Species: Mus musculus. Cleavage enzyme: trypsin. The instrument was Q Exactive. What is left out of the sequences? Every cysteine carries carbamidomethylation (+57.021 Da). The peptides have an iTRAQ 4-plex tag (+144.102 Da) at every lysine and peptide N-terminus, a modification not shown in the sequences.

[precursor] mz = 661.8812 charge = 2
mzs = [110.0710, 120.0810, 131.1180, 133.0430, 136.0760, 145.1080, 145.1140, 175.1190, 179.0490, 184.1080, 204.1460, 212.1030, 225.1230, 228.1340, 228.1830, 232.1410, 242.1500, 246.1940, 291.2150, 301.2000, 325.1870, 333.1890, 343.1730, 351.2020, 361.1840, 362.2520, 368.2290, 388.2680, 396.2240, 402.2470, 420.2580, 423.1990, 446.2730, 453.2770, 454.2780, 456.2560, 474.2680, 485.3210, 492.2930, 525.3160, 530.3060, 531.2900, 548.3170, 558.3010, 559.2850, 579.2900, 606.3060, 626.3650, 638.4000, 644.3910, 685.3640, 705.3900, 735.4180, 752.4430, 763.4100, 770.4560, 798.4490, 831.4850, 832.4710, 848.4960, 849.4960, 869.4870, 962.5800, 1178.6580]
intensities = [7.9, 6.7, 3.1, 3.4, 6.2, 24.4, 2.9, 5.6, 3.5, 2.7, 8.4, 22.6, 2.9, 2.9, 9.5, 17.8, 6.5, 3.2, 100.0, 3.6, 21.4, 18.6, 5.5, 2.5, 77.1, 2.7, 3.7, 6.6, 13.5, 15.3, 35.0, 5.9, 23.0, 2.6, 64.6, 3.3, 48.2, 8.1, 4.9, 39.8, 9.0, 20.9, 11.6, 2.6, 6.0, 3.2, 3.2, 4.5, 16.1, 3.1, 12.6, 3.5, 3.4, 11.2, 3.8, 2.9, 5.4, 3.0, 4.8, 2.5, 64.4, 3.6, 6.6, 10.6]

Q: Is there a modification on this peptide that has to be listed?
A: No, none.

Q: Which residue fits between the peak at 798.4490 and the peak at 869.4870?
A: The match is alanine (A): gap 71.0380, residue mass 71.0371.

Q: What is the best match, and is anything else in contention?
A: SELPNLAYK - very high

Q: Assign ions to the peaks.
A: y1 at 291.2150; b2 at 361.1840; y2 at 454.2780; y6 at 849.4960; b3 at 474.2680; y3 at 525.3160; tag ion at 145.1080; a3 at 446.2730; internal PN at 212.1030; internal LPN at 325.1870; a2 at 333.1890; b1 at 232.1410; y4 at 638.4000; internal PNLA at 396.2240; b5 at 685.3640; y5 at 752.4430; a1 at 204.1460; y7 at 962.5800; Y immonium at 136.0760; internal PNLAY at 559.2850; b2-H2O at 343.1730; b6 at 798.4490; y6-NH3 at 832.4710; b7 at 869.4870; y5-NH3 at 735.4180; b3-H2O at 456.2560; internal NL at 228.1340; a6 at 770.4560; internal PN-CO at 184.1080